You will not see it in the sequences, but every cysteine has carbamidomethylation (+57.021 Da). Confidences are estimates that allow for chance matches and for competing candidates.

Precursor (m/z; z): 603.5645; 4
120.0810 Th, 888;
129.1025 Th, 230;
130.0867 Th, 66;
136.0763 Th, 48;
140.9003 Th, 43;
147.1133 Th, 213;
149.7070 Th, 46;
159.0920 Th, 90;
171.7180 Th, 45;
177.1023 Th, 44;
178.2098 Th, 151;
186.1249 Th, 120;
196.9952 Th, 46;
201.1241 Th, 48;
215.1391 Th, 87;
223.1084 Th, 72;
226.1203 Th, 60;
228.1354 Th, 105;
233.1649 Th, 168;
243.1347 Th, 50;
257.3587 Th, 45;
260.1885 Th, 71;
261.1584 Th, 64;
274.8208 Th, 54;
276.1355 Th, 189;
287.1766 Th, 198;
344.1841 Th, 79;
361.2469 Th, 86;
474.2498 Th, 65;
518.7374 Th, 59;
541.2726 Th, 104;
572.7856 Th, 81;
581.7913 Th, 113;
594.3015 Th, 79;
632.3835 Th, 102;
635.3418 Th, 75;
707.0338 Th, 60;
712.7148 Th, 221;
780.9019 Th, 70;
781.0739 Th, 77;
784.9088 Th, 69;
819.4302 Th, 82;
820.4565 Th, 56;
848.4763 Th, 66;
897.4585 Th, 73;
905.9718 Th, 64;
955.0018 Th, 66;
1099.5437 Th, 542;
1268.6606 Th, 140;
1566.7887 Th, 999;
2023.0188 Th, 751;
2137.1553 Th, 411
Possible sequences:
1. AGFINVDKPSNPSSHEVVSWIK (good, 90%)
Matched intensity: 55%
Backbone bonds with an ion: 7 of 21
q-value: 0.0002
Measured neutral mass: 2410.229 Da
Order taken from the database: A1-F3, V6-K8, P9-N11, P12-V17, V18-I21
Marked peaks: 120.08 imm. F | 129.10 y(1)-H2O | 130.09 y(1)-NH3 | 147.11 y(1) | 159.09 imm. W | 228.14 internal-IN | 233.16 internal-FI-CO | 261.16 internal-FI | 276.14 b(3) | 632.38 y(5) | 712.71 y(19)+++ | 955.00 y(17)++ | 1268.66 y(11) | 1566.79 y(14) | 2023.02 y(18)

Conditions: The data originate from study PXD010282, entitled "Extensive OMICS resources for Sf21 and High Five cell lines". The study's record names Spodoptera frugiperda and Trichoplusia ni. Conditions of this sample: strain: High Five; material: cells; extract: tryptic peptides, high pH reversed-phase prefractionated; method: MaxQuant Andromeda peak list, HCD FTMS. The sample was digested using trypsin. The software merged each recognised isotope cluster into one peak at charge 1.